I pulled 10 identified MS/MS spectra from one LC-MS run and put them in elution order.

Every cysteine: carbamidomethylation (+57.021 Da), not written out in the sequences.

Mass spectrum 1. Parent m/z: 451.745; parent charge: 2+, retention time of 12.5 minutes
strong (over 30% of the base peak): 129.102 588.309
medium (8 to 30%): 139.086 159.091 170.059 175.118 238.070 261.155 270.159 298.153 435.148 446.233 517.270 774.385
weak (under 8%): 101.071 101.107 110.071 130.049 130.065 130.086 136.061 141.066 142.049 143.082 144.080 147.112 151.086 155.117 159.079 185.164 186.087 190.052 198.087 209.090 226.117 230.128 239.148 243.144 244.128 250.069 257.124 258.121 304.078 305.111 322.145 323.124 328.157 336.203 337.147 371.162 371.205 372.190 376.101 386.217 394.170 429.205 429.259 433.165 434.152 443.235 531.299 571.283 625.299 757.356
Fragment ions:
| m/z | ion |
|---|---|
| 147.112 | y1 |
| 261.155 | y2 |
| 446.233 | y4 |
| 517.270 | y5 |
| 588.309 | y6 |
| 774.385 | y7 |
| 386.217 | b3 |
| 129.102 | y1-H2O |
| 130.086 | y1-NH3 |
| 243.144 | y2-H2O |
| 244.128 | y2-NH3 |
| 372.190 | y3-NH3 |
| 429.205 | y4-NH3 |
| 571.283 | y6-NH3 |
| 757.356 | y7-NH3 |
| 298.153 | b2-NH3 |
| 101.107 | a1 |
| 257.124 | internal AGQ |
| 328.157 | internal AAGQ |
| 101.071 | immonium Q |
| 159.091 | immonium W |
Suggested sequence: KWAAGQNK
Match confidence: firm, 99%
Not ruled out: none close

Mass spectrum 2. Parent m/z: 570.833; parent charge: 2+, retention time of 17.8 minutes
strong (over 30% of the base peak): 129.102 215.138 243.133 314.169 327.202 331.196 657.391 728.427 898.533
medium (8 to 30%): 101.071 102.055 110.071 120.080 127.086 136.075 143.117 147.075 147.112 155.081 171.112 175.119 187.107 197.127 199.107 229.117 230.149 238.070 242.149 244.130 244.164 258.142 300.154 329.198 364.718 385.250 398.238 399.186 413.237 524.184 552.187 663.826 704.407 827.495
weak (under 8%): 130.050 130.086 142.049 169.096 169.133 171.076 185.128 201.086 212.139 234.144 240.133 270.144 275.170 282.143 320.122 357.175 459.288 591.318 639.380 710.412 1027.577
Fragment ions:
| m/z | ion |
|---|---|
| 147.112 | y1 |
| 234.144 | y2 |
| 331.196 | y3 |
| 459.288 | y4 |
| 657.391 | y6 |
| 329.198 | y6++ |
| 728.427 | y7 |
| 364.718 | y7++ |
| 827.495 | y8 |
| 898.533 | y9 |
| 1027.577 | y10 |
| 243.133 | b2 |
| 314.169 | b3 |
| 413.237 | b4 |
| 129.102 | y1-H2O |
| 130.086 | y1-NH3 |
| 639.380 | y6-H2O |
| 710.412 | y7-H2O |
| 215.138 | a2 |
| 143.117 | internal AV-CO |
| 169.096 | internal AP |
| 171.112 | internal AV |
| 199.107 | internal PT |
| 201.086 | internal EA |
| 212.139 | internal TK-H2O |
| 230.149 | internal TK |
| 242.149 | internal AVA |
| 270.144 | internal APT |
| 282.143 | internal EAV-H2O |
| 300.154 | internal EAV |
| 327.202 | internal PTK |
| 398.238 | internal APTK |
| 102.055 | immonium E |
Suggested sequence: LEAVAPTKPSK
Match confidence: firm, 99%
Not ruled out: none close

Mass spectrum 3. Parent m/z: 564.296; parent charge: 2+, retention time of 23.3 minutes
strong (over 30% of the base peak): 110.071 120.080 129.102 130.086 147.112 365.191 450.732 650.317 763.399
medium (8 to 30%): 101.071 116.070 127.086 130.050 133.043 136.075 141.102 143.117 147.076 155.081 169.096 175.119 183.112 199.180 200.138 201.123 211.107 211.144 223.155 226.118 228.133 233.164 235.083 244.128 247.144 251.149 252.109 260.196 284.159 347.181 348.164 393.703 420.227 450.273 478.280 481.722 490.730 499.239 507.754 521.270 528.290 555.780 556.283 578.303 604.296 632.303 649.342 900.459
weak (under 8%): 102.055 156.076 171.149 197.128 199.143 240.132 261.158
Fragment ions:
| m/z | ion |
|---|---|
| 147.112 | y1 |
| 260.196 | y2 |
| 420.227 | y3 |
| 521.270 | y4 |
| 650.317 | y5 |
| 763.399 | y6 |
| 900.459 | y7 |
| 450.732 | y7++ |
| 507.754 | y8++ |
| 228.133 | b2 |
| 365.191 | b3 |
| 478.280 | b4 |
| 129.102 | y1-H2O |
| 130.086 | y1-NH3 |
| 632.303 | y5-H2O |
| 499.239 | y8-NH3++ |
| 211.107 | b2-NH3 |
| 347.181 | b3-H2O |
| 348.164 | b3-NH3 |
| 200.138 | a2 |
| 555.780 | precursor-NH3++ |
| 223.155 | internal HL-CO |
| 251.149 | internal HL |
| 252.109 | internal NH |
| 102.055 | immonium E |
| 110.071 | immonium H |
| 133.043 | immonium C(cam) |
| 556.283 | precursor-NH3++ iso1 |
Suggested sequence: INHLETCLK
Match confidence: firm, 99%
Not ruled out: none close

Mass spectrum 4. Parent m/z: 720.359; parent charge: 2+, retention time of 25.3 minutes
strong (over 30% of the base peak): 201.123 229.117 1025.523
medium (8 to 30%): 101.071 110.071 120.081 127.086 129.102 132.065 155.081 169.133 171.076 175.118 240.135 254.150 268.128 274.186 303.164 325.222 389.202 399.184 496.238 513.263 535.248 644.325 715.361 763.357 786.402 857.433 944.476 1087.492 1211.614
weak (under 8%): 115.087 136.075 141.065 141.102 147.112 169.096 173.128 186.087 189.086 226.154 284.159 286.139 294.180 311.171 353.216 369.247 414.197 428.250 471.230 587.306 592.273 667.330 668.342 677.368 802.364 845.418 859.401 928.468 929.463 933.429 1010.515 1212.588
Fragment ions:
| m/z | ion |
|---|---|
| 175.118 | y1 |
| 587.306 | y4 |
| 644.325 | y5 |
| 715.361 | y6 |
| 786.402 | y7 |
| 857.433 | y8 |
| 928.468 | y9 |
| 1025.523 | y10 |
| 513.263 | y10++ |
| 229.117 | b2 |
| 286.139 | b3 |
| 414.197 | b4 |
| 268.128 | b3-H2O |
| 201.123 | a2 |
| 141.102 | internal PA-CO |
| 169.096 | internal PA |
| 186.087 | internal GQ |
| 240.135 | internal PAA |
| 311.171 | internal PAAA |
| 101.071 | immonium Q |
| 110.071 | immonium H |
| 120.081 | immonium F |
| 929.463 | y9 iso1 |
Suggested sequence: DLGQPAAAAGHFQR at M+1
Match confidence: good, 90%
Not ruled out: none close

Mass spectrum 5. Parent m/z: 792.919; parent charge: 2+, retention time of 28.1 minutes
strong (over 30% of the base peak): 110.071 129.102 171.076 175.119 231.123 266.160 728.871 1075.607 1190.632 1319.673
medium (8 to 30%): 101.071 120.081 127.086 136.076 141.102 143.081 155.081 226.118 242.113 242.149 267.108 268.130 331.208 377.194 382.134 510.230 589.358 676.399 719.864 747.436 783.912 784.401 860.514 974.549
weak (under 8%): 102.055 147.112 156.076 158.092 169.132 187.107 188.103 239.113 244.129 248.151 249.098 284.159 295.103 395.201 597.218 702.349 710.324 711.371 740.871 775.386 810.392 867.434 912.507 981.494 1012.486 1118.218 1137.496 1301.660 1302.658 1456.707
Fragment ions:
| m/z | ion |
|---|---|
| 175.119 | y1 |
| 589.358 | y5 |
| 676.399 | y6 |
| 747.436 | y7 |
| 860.514 | y8 |
| 974.549 | y9 |
| 1075.607 | y10 |
| 1190.632 | y11 |
| 1319.673 | y12 |
| 728.871 | y13++ |
| 266.160 | b2 |
| 395.201 | b3 |
| 510.230 | b4 |
| 158.092 | y1-NH3 |
| 1301.660 | y12-H2O |
| 1302.658 | y12-NH3 |
| 719.864 | y13-H2O++ |
| 248.151 | b2-H2O |
| 377.194 | b3-H2O |
| 783.912 | precursor-H2O++ |
| 784.401 | precursor-NH3++ |
| 239.113 | internal HE-CO |
| 249.098 | internal HE-H2O |
| 267.108 | internal HE |
| 382.134 | internal HED |
| 102.055 | immonium E |
| 110.071 | immonium H |
Suggested sequence: KHEDTNLASSTLLR
Match confidence: good, 90%
Not ruled out: KHEDTNLASSTIIR (speculative, 10%)
I/L variants: identical fragment masses.

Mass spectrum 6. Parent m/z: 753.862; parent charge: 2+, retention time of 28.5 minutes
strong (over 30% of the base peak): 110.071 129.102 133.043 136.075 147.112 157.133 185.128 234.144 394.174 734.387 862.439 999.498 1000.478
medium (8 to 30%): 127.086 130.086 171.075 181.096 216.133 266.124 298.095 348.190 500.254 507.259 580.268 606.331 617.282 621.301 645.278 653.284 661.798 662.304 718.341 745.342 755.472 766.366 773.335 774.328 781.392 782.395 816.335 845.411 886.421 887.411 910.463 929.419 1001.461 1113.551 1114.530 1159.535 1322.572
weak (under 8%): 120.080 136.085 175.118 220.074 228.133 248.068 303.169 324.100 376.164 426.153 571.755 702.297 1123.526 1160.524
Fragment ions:
| m/z | ion |
|---|---|
| 147.112 | y1 |
| 234.144 | y2 |
| 394.174 | y3 |
| 507.259 | y4 |
| 621.301 | y5 |
| 734.387 | y6 |
| 862.439 | y7 |
| 999.498 | y8 |
| 500.254 | y8++ |
| 1159.535 | y9 |
| 580.268 | y9++ |
| 661.798 | y10++ |
| 718.341 | y11++ |
| 185.128 | b2 |
| 348.190 | b3 |
| 645.278 | b5 |
| 773.335 | b6 |
| 886.421 | b7 |
| 1113.551 | b9 |
| 129.102 | y1-H2O |
| 130.086 | y1-NH3 |
| 216.133 | y2-H2O |
| 376.164 | y3-H2O |
| 845.411 | y7-NH3 |
| 571.755 | y9-NH3++ |
| 653.284 | y10-NH3++ |
| 157.133 | a2 |
| 617.282 | a5 |
| 745.342 | precursor-NH3++ |
| 220.074 | internal CS-CO |
| 228.133 | internal LN |
| 248.068 | internal CS |
| 266.124 | internal HQ |
| 298.095 | internal CH |
| 324.100 | internal YC |
| 426.153 | internal CHQ |
| 110.071 | immonium H |
| 133.043 | immonium C(cam) |
| 136.075 | immonium Y |
| 662.304 | y10++ iso1 |
Suggested sequence: ALYCHQLNICSK
Match confidence: firm, 99%
Not ruled out: none close

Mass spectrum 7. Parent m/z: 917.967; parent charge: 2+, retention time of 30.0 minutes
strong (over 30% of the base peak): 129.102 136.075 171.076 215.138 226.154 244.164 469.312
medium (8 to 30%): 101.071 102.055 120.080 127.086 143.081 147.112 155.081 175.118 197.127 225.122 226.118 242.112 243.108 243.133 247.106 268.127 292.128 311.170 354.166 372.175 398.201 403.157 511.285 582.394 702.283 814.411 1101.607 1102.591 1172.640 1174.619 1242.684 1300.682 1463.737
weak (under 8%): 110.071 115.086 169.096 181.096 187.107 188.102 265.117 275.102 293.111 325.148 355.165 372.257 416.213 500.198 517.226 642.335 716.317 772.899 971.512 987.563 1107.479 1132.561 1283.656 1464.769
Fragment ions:
| m/z | ion |
|---|---|
| 147.112 | y1 |
| 244.164 | y2 |
| 372.257 | y3 |
| 469.312 | y4 |
| 582.394 | y5 |
| 987.563 | y8 |
| 1101.607 | y9 |
| 1172.640 | y10 |
| 1300.682 | y11 |
| 243.133 | b2 |
| 372.175 | b3 |
| 129.102 | y1-H2O |
| 226.154 | y2-H2O |
| 1283.656 | y11-NH3 |
| 642.335 | y11-NH3++ |
| 225.122 | b2-H2O |
| 354.166 | b3-H2O |
| 517.226 | b4-H2O |
| 716.317 | b6-H2O |
| 102.055 | a1 |
| 215.138 | a2 |
| 243.108 | internal NQ |
| 265.117 | internal EY-CO |
| 275.102 | internal EY-H2O |
| 292.128 | internal YQ |
| 293.111 | internal EY |
| 101.071 | immonium Q |
| 136.075 | immonium Y |
Suggested sequence: ELEYQANNQYIPKPK
Match confidence: firm, 99%
Not ruled out: none close

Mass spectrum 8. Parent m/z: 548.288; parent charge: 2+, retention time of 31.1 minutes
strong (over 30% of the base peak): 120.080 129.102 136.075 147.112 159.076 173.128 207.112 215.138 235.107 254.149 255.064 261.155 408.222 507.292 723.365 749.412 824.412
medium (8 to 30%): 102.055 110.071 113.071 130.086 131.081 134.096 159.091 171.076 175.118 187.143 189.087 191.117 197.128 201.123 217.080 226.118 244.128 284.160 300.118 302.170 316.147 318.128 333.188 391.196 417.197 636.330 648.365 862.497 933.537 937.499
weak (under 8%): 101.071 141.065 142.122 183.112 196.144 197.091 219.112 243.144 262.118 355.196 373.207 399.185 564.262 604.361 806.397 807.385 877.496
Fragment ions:
| m/z | ion |
|---|---|
| 147.112 | y1 |
| 261.155 | y2 |
| 408.222 | y3 |
| 507.292 | y4 |
| 636.330 | y5 |
| 723.365 | y6 |
| 824.412 | y7 |
| 937.499 | y8 |
| 159.076 | b2 |
| 373.207 | b4 |
| 129.102 | y1-H2O |
| 130.086 | y1-NH3 |
| 243.144 | y2-H2O |
| 244.128 | y2-NH3 |
| 391.196 | y3-NH3 |
| 806.397 | y7-H2O |
| 807.385 | y7-NH3 |
| 141.065 | b2-H2O |
| 254.149 | b3-H2O |
| 355.196 | b4-H2O |
| 131.081 | a2 |
| 171.076 | internal TS-H2O |
| 173.128 | internal SI-CO |
| 183.112 | internal SI-H2O |
| 187.143 | internal IT-CO |
| 189.087 | internal TS |
| 197.128 | internal IT-H2O |
| 201.123 | internal SI |
| 215.138 | internal IT |
| 217.080 | internal SE |
| 262.118 | internal FN |
| 284.160 | internal SIT-H2O |
| 300.118 | internal TSE-H2O |
| 302.170 | internal SIT |
| 316.147 | internal SEV |
| 318.128 | internal TSE |
| 417.197 | internal TSEV |
| 102.055 | immonium E |
| 120.080 | immonium F |
Suggested sequence: ASITSEVFNK
Match confidence: firm, 99%
Not ruled out: none close

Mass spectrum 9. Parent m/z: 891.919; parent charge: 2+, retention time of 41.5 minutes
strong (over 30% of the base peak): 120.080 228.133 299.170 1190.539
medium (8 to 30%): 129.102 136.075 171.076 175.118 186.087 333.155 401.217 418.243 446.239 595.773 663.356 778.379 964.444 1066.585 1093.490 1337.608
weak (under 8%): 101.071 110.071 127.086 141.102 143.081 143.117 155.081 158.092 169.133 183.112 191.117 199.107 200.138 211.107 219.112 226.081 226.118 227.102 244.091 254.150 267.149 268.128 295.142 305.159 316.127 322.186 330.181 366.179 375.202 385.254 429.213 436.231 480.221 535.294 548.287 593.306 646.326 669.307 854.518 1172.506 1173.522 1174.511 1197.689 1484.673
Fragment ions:
| m/z | ion |
|---|---|
| 175.118 | y1 |
| 322.186 | y2 |
| 436.231 | y3 |
| 535.294 | y4 |
| 663.356 | y5 |
| 778.379 | y6 |
| 964.444 | y8 |
| 1093.490 | y9 |
| 1190.539 | y10 |
| 595.773 | y10++ |
| 1337.608 | y11 |
| 669.307 | y11++ |
| 1484.673 | y12 |
| 228.133 | b2 |
| 299.170 | b3 |
| 446.239 | b4 |
| 593.306 | b5 |
| 158.092 | y1-NH3 |
| 305.159 | y2-NH3 |
| 646.326 | y5-NH3 |
| 1173.522 | y10-NH3 |
| 211.107 | b2-NH3 |
| 429.213 | b4-NH3 |
| 200.138 | a2 |
| 418.243 | a4 |
| 186.087 | internal NA |
| 191.117 | internal AF-CO |
| 199.107 | internal PE-CO |
| 219.112 | internal AF |
| 227.102 | internal PE |
| 244.091 | internal DQ |
| 267.149 | internal FF-CO |
| 295.142 | internal FF |
| 333.155 | internal NAF |
| 366.179 | internal AFF |
| 480.221 | internal NAFF |
| 101.071 | immonium Q |
| 120.080 | immonium F |
Suggested sequence: INAFFPEGEDQVNFR
Match confidence: good, 90%
Not ruled out: none close

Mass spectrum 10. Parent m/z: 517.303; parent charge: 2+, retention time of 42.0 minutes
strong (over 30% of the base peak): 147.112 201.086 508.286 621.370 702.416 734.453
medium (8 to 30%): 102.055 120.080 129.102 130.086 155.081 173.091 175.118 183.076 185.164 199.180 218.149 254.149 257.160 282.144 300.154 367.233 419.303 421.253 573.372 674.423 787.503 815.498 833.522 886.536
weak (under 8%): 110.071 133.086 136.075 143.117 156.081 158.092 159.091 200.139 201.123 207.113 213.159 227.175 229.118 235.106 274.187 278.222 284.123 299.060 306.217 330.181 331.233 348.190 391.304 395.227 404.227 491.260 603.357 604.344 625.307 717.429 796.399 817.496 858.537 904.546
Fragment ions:
| m/z | ion |
|---|---|
| 175.118 | y1 |
| 274.187 | y2 |
| 421.253 | y3 |
| 508.286 | y4 |
| 621.370 | y5 |
| 734.453 | y6 |
| 833.522 | y7 |
| 201.086 | b2 |
| 300.154 | b3 |
| 158.092 | y1-NH3 |
| 257.160 | y2-NH3 |
| 404.227 | y3-NH3 |
| 491.260 | y4-NH3 |
| 603.357 | y5-H2O |
| 604.344 | y5-NH3 |
| 717.429 | y6-NH3 |
| 183.076 | b2-H2O |
| 282.144 | b3-H2O |
| 395.227 | b4-H2O |
| 102.055 | a1 |
| 173.091 | a2 |
| 185.164 | internal VI-CO |
| 199.180 | internal IL-CO |
| 201.123 | internal LS |
| 207.113 | internal SF-CO |
| 213.159 | internal VI |
| 227.175 | internal IL |
| 235.106 | internal SF |
| 330.181 | internal LSF-H2O |
| 348.190 | internal LSF |
| 120.080 | immonium F |
Suggested sequence: EAVILSFVR
Match confidence: firm, 99%
Not ruled out: none close

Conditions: Sample source (organism): Homo sapiens. Recorded for this sample: run type: fraction series; strain: MHCC97H; material: cells; health: hepatocellular carcinoma; method: Q Exactive, data-dependent LC-MS/MS. Fragmentation method: HCD.